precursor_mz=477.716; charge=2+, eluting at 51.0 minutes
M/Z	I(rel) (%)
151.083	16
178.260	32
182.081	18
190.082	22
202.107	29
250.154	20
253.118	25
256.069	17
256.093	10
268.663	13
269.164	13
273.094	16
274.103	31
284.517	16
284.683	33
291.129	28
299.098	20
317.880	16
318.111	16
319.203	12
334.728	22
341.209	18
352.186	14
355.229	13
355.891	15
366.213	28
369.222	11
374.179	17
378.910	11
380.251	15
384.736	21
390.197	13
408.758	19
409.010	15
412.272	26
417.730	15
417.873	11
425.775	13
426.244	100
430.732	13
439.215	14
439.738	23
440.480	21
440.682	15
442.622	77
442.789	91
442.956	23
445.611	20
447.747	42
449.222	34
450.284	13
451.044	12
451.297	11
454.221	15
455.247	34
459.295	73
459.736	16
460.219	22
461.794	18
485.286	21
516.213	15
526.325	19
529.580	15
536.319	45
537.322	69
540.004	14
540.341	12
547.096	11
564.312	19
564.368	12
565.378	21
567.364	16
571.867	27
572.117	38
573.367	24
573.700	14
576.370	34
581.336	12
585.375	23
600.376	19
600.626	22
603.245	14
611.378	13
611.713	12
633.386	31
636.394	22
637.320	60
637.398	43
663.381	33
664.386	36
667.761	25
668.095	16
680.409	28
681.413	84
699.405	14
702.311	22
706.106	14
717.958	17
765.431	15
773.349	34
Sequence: GEMPTSVAY
P(correct): 90%
Alternative assignments: none close
Modified residues: none
Formula: C41H63N9O15S
Calculated mass: 953.4164 Da
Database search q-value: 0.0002
Measured neutral mass: 953.417 Da
Interpreted peaks: 182.081 y1, 253.118 y2, 352.186 y3, 439.215 y4, 637.320 y6, 318.111 b3, 516.213 b5, 603.245 b6, 702.311 b7, 773.349 b8

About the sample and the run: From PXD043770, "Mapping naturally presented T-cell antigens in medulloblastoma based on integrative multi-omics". The sample analysed here came from Homo sapiens. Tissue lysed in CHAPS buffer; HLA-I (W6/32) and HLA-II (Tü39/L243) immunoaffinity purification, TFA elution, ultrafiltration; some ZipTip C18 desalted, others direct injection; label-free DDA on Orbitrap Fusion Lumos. Protease: none. The mass spectrometer used was Orbitrap Fusion Lumos, with CID as the fragmentation method.